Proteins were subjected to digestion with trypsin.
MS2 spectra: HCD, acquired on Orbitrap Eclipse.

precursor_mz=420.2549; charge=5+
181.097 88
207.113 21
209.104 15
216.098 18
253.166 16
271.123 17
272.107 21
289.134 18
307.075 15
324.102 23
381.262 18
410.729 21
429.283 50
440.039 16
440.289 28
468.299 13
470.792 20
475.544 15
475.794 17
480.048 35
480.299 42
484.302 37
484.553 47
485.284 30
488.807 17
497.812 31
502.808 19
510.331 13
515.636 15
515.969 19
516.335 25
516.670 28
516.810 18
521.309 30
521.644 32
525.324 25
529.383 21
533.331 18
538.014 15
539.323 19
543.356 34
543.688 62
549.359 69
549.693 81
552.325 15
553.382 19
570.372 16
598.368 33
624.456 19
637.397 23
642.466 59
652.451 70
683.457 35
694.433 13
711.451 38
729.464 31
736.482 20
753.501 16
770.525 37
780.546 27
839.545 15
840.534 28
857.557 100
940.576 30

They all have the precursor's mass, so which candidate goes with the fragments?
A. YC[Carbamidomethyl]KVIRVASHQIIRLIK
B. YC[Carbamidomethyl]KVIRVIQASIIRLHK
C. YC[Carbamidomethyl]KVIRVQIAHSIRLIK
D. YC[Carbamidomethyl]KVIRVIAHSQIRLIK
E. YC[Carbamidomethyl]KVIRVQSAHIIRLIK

D fits best. Matched ions (b and y): 6 for A, 7 for B, 6 for C, 13 for D and 6 for E.

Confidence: near certain, 99%
Peaks accounted for: 857.56 -> y7; 549.69 -> y14^3 M+1; 549.36 -> y14^3; 642.47 -> y5; 429.28 -> y7^2; 770.53 -> y6; 497.81 -> y8^2; 485.28 -> int(SQIR); 840.53 -> y7-NH3; 516.67 -> y13^3 M+1; 516.34 -> y13^3; 324.10 -> b2; 529.38 -> y4; 410.73 -> b6^2; 516.81 -> b8^2; 533.33 -> y9^2; 488.81 -> y8-H2O^2; 753.50 -> y6-NH3; 552.33 -> b9^2; 839.55 -> y7-H2O